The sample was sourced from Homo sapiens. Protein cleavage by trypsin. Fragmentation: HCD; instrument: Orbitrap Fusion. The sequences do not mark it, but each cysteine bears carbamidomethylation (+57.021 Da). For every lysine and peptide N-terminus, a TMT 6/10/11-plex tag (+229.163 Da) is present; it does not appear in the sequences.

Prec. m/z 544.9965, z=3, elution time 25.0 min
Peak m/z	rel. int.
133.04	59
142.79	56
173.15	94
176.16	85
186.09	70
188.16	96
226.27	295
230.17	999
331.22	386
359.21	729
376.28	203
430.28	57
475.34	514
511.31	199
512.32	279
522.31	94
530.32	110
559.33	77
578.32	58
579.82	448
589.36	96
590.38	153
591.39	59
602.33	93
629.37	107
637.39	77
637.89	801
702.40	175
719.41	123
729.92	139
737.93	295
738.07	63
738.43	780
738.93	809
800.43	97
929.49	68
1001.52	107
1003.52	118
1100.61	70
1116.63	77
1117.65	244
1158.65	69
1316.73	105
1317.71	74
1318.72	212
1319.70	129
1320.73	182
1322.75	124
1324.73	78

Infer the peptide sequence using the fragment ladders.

Charge 3+ and m/z 544.9965 put the neutral mass of the precursor at 1631.968 Da.

Stepping through the y ions from the C-terminus, beginning from water plus a proton (19.018):
y1 376.28: +357.26 = K(+229.16)
y2 475.34: +99.06 = V
y3 590.38: +115.04 = D
y4 719.41: +129.03 = E
From the final y ion to the full peptide (MH+): 913.56 = a gap, left open

b-ion series, N-terminus onward, starting at 1.007 (a proton):
b1 359.21: +358.20 = E with the terminal +229.16
b 1158.65: +799.44 = a gap, left open
From: last b ion; to: whole peptide (MH+ - H2O); difference: 456.31 = tentatively K(+229.16) + V, order unknown

Between the cleavages of b 359.21 and y 719.41, by the precursor mass: 555.36 = a gap, left open

What the steps support is E[555.36]EDVK; they leave the rest open.

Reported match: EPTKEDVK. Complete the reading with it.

PTK[TMT6plex] weighs 555.358, for the gap of 555.36.
Total: 1631.970 Da calculated, 1631.968 Da from the precursor.

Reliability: near certain
Fragment assignments: 230.17 [tag ion], 331.22 [a1], 359.21 [b1], 376.28 [y1], 475.34 [y2], 522.31 [b5^2+], 530.32 [y5-NH3^2+], 579.82 [b6^2+], 589.36 [y6^2+], 590.38 [y3], 602.33 [internal-KED], 637.89 [y7^2+], 719.41 [y4], 800.43 [internal-PTKED], 1158.65 [b6]